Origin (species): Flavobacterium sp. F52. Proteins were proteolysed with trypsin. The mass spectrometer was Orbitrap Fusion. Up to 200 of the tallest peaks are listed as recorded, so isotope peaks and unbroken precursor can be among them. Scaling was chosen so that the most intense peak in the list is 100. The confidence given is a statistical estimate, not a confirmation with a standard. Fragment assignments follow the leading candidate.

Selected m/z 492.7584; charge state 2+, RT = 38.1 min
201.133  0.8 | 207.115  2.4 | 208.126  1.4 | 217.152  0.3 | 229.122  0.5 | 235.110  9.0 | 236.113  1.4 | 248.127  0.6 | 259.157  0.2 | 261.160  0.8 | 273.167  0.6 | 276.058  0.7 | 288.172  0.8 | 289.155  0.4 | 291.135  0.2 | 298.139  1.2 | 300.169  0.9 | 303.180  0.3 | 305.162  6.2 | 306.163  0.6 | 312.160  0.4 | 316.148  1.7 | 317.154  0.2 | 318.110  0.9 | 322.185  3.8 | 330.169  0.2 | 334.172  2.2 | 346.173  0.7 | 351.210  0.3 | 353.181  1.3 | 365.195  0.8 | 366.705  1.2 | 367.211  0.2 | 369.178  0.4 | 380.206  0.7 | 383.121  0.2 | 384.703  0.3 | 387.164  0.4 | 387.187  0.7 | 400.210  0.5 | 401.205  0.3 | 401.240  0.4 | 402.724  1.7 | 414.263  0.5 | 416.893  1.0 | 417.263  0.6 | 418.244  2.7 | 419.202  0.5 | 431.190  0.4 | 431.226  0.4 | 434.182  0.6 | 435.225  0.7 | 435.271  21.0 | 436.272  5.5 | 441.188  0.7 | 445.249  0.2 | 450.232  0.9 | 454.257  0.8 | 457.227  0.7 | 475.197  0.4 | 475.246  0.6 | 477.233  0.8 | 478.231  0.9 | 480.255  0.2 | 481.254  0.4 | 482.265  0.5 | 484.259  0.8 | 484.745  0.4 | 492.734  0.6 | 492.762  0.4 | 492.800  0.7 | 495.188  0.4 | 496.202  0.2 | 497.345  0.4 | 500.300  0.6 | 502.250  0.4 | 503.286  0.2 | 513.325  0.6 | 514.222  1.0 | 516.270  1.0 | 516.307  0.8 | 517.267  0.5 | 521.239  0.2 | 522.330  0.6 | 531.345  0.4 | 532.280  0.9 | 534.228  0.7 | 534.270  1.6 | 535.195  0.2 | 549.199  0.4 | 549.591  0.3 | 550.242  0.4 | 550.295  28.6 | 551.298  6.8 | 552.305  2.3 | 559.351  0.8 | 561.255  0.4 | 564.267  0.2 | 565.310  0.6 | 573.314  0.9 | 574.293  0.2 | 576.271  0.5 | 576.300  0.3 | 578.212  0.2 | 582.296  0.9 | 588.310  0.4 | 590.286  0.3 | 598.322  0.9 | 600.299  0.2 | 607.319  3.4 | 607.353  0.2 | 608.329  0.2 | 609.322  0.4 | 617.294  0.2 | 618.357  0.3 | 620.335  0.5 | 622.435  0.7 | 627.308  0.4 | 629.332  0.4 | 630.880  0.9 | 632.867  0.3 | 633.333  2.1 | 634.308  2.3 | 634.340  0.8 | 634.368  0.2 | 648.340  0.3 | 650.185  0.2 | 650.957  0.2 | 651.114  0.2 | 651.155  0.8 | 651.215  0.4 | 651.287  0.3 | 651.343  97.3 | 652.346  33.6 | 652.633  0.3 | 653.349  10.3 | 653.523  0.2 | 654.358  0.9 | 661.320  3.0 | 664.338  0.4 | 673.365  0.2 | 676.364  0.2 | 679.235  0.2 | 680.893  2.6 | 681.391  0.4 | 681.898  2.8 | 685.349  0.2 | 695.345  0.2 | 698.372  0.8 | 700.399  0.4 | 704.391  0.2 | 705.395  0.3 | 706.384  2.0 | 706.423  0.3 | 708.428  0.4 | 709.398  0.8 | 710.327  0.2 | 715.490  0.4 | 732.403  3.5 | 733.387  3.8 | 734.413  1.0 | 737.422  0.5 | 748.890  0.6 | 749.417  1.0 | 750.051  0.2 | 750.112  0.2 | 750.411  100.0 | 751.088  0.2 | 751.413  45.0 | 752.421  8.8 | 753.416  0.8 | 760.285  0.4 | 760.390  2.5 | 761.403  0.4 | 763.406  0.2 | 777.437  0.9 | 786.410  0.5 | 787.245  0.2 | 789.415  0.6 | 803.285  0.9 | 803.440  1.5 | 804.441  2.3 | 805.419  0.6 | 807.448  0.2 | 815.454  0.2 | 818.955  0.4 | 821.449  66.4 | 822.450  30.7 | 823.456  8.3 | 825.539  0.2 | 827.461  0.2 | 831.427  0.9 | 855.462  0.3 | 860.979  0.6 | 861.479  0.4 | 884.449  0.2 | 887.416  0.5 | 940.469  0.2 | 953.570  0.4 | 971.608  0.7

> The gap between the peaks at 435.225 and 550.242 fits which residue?
A difference of 115.017 is observed; it matches aspartate (D), residue mass 115.027.

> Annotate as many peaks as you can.
322.19 is y2 +FR, 435.27 is y3 +L, 550.30 is y4 +D, 651.34 is y5 +T, 750.41 is y6 +V, 821.45 is y7 +A, 235.11 is b2 +YA, 334.17 is b3 +V, 435.23 is b4 +T, 550.24 is b5 +D, 305.16 is y2-17, 418.24 is y3-17, 532.28 is y4-18, 633.33 is y5-18, 634.31 is y5-17, 732.40 is y6-18, 733.39 is y6-17, 366.71 is y6-18^2, 803.44 is y7-18, 207.12 is a2, 492.76 is precursor^2, 261.16 is int LF, 298.14 is int VTD-18, 316.15 is int VTD, 387.19 is int AVTD, 477.23 is int TDLF, 236.11 is b2+i, 306.16 is y2-17+i, 317.15 is int VTD+i, 436.27 is y3+i, 551.30 is y4+i, 552.31 is y4+2i, 634.34 is y5-18+i, 652.35 is y5+i, 653.35 is y5+2i, 654.36 is y5+3i, 751.41 is y6+i, 752.42 is y6+2i, 822.45 is y7+i, 823.46 is y7+2i

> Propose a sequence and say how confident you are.
YAVTDLFR
Confidence: 0.99
Other candidates: n/a

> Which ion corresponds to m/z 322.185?
You are looking at y2 at m/z 322.185, which corresponds to the last 2 residues (FR), charge 1+.

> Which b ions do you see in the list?
b2, b3, b4 and b5.

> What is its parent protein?
Large ribosomal subunit protein bL17 (rplQ, A0A1G5J9F7, Flavobacterium anhuiense), residues 74 to 81.

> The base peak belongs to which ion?
The peak at m/z 750.411 is y6: the last 6 residues (VTDLFR), charge 1+.